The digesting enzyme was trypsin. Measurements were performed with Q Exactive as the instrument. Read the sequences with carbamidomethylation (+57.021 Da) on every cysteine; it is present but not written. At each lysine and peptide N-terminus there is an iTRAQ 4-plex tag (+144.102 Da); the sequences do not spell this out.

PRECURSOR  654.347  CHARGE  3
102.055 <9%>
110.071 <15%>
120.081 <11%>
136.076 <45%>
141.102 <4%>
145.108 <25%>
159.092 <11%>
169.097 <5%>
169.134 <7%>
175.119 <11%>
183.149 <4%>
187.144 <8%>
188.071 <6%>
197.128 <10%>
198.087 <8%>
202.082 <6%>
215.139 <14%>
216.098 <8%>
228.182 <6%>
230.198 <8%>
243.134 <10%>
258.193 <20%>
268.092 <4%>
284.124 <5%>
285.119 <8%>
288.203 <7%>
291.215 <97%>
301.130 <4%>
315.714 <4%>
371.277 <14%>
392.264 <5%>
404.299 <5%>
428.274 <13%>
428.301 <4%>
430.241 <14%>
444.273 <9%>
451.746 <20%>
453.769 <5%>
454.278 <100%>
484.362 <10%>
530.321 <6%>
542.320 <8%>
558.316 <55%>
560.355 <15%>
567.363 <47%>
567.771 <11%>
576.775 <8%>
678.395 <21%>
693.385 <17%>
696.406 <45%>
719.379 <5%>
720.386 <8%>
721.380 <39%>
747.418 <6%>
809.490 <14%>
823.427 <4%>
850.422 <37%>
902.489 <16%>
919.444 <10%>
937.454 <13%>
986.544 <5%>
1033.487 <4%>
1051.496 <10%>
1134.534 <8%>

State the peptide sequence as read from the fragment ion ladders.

The precursor, m/z 654.347 with charge state 3+, has neutral mass 1960.019 Da.

y ions, from the C-terminus, starting at water plus a proton (19.018):
y1 291.215: +272.197 = K(+144.10)
y2 454.278: +163.063 = Y
y3 567.363: +113.085 = L/I
y4 696.406: +129.043 = E
y5 809.490: +113.084 = L/I
Gap between the last y ion and the whole peptide (MH+): 1151.54 = an unassigned stretch

b ladder (N-terminus first), start = proton (1.007):
b1 258.193: +257.186 = L/I with the terminal +144.10
b2 444.273: +186.080 = W
b3 558.316: +114.043 = N
b4 721.380: +163.064 = Y
b5 850.422: +129.042 = E
b6 937.454: +87.032 = S
b7 1051.496: +114.042 = N

Given the precursor mass, the b ion at 1051.496 and the y ion at 809.490 break bonds that are 101.05 apart: T

The assignment is IWNYESNTLELYK, and calculation gives its mass as 1960.019 Da. Note that the steps do not separate L from I.

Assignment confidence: 99%
Labelled peaks: y1+ at 291.215, y2+ at 454.278, y3+ at 567.363, y4+ at 696.406, y5+ at 809.490, b1+ at 258.193, b2+ at 444.273, b3+ at 558.316, b4+ at 721.380, b5+ at 850.422, b6+ at 937.454, b7+ at 1051.496, y4-H2O+ at 678.395, b6-H2O+ at 919.444, b7-H2O+ at 1033.487, b8-H2O+ at 1134.534, a1+ at 230.198, a3+ at 530.321, a4+ at 693.385, TL-CO internal at 187.144, TL-H2O internal at 197.128, NT-H2O internal at 198.087, SN internal at 202.082, TL internal at 215.139, NT internal at 216.098, LE internal at 243.134, WN internal at 301.130, immonium E at 102.055, immonium Y at 136.076, immonium W at 159.092, tag ion at 145.108